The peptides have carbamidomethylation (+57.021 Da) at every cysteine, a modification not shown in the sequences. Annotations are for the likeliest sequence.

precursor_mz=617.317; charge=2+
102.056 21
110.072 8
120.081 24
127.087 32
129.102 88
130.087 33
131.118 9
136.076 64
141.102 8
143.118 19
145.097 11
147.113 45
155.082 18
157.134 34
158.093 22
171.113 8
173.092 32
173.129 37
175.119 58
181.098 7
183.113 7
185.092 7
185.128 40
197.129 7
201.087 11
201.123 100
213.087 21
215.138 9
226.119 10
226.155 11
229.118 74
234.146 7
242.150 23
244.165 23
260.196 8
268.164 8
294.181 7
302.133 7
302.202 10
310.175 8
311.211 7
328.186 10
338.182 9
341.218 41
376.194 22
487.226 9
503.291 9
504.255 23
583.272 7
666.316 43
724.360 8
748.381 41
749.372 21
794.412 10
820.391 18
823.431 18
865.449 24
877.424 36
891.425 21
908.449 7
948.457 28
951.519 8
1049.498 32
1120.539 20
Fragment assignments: 175.119 y1 +R | 376.194 y4 +GSG | 504.255 y5 +Q | 748.381 y7 +ML | 877.424 y8 +E | 948.457 y9 +A | 1049.498 y10 +T | 1120.539 y11 +A | 185.128 b2 +IA | 158.093 y1-NH3 | 487.226 y5-NH3 | 268.164 b3-H2O | 157.134 a2 | 302.133 TAE internal | 102.056 E immonium
Likeliest peptide: IATAEMLQGSGR (0.99)
Bonds covered: 8 of 11
Taxon: Phaeodactylum tricornutum
Neutral mass: 1232.619 Da
Cleavage: one end was not made by the enzyme
Residues whose order the peaks leave open: M6-L7, G9-G11

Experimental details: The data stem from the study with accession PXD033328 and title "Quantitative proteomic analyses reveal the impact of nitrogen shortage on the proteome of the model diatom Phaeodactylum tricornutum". The sample derives from Phaeodactylum tricornutum. Conditions of this sample: strain: Pt1 CCMP2561; material: cells; time: 7 days. Protease: trypsin. The instrument in this experiment was Q Exactive HF; ions were fragmented by HCD.